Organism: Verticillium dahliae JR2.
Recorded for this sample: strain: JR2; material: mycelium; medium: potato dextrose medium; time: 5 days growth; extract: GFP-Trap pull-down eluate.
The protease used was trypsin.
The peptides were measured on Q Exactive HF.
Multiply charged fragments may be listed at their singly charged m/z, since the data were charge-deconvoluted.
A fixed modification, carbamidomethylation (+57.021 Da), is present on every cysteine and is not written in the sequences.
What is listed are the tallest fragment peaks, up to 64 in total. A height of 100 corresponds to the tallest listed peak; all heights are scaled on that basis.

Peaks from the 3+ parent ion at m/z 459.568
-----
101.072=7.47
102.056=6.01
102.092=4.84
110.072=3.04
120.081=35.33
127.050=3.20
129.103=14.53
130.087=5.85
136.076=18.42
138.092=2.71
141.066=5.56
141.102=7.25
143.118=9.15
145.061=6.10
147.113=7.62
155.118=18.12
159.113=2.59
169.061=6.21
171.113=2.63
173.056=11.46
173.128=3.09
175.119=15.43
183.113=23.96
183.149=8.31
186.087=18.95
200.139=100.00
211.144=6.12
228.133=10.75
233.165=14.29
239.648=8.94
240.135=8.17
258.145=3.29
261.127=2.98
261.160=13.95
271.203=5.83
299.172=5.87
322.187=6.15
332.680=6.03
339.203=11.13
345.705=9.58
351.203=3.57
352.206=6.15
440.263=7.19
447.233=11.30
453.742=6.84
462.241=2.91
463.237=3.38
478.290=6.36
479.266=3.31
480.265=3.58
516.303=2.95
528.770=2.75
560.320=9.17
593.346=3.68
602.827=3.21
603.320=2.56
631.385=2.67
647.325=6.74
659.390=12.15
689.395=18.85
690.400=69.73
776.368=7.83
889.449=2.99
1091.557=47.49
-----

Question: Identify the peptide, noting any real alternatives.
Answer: DGLGQLEADRFR, 0.99

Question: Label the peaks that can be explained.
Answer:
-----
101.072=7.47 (imm. Q)
102.056=6.01 (imm. E)
102.092=4.84 (?)
110.072=3.04 (?)
120.081=35.33 (imm. F)
127.050=3.20 (?)
129.103=14.53 (?)
130.087=5.85 (?)
136.076=18.42 (?)
138.092=2.71 (?)
141.066=5.56 (?)
141.102=7.25 (?)
143.118=9.15 (?)
145.061=6.10 (a2)
147.113=7.62 (?)
155.118=18.12 (?)
159.113=2.59 (?)
169.061=6.21 (?)
171.113=2.63 (?)
173.056=11.46 (b2)
173.128=3.09 (?)
175.119=15.43 (y1)
183.113=23.96 (?)
183.149=8.31 (?)
186.087=18.95 (?)
200.139=100.00 (?)
211.144=6.12 (?)
228.133=10.75 (internal GLG)
233.165=14.29 (?)
239.648=8.94 (y3++)
240.135=8.17 (?)
258.145=3.29 (a3)
261.127=2.98 (?)
261.160=13.95 (?)
271.203=5.83 (?)
299.172=5.87 (internal LGQ)
322.187=6.15 (y2)
332.680=6.03 (y5++)
339.203=11.13 (?)
345.705=9.58 (?)
351.203=3.57 (?)
352.206=6.15 (?)
440.263=7.19 (?)
447.233=11.30 (?)
453.742=6.84 (y7++)
462.241=2.91 (?)
463.237=3.38 (?)
478.290=6.36 (y3)
479.266=3.31 (?)
480.265=3.58 (?)
516.303=2.95 (?)
528.770=2.75 (?)
560.320=9.17 (?)
593.346=3.68 (?)
602.827=3.21 (y10++)
603.320=2.56 (?)
631.385=2.67 (?)
647.325=6.74 (y5-NH3)
659.390=12.15 (?)
689.395=18.85 (?)
690.400=69.73 (?)
776.368=7.83 (y6-NH3)
889.449=2.99 (y7-NH3)
1091.557=47.49 (y9)
-----

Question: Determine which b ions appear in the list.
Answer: b2.

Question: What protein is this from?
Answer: Importin N-terminal domain-containing protein (BJF96_g2460, A0A2J8DBR6), residues 952 to 963.

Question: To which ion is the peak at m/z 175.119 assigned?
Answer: The m/z 175.119 peak is y1, meaning the last residue (R), charge 1+.